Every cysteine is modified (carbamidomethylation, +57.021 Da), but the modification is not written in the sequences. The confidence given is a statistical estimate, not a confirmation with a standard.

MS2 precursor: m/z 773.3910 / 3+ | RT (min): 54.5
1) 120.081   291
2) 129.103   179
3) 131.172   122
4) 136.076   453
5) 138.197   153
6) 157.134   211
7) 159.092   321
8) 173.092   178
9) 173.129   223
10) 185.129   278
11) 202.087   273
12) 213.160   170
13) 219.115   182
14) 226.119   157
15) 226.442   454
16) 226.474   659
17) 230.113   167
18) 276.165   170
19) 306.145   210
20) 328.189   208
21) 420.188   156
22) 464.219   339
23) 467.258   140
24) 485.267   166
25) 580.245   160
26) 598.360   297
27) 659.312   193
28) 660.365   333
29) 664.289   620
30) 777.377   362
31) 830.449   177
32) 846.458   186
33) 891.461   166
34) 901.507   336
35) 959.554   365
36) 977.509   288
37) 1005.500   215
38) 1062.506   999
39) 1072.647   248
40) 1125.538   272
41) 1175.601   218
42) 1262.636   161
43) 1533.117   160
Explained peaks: 464.219 is y4, 664.289 is y6 +AE, 777.377 is y7 +I, 1005.500 is y9 +DL, 1062.506 is y10 +G, 1175.601 is y11 +I, 1262.636 is y12 +S, 185.129 is b2 +IA, 485.267 is b6, 598.360 is b7 +I, 129.103 is y1-H2O, 467.258 is b6-H2O, 1125.538 is b13-H2O, 157.134 is a2, 230.113 is internal-TAG
Call: IAATAGISAGDQSIGDLIAEAMDK
How sure: 90%
Mods: none; Chemical formula: C97H164N26O37S; Calculated monoisotopic mass: 2317.1471 Da; Matched intensity: 40%; Bond coverage: 10 of 23; Precursor neutral mass: 2317.151 Da; Specificity: one end was not made by the enzyme; Order not shown by the fragments: I1-A2, A3-G6, S8-Q12, D16-L17, A19-E20, A21-K24

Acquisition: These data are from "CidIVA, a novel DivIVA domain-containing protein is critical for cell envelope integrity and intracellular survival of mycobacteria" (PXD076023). Conditions of this sample: organism: Mycobacterium smegmatis; material: cell lysate immunoprecipitate; treatment: anti-FLAG pull-down; time: 12 h growth. Proteolysis: trypsin. The fragmentation method was HCD, and the measurements were made on orbitrap.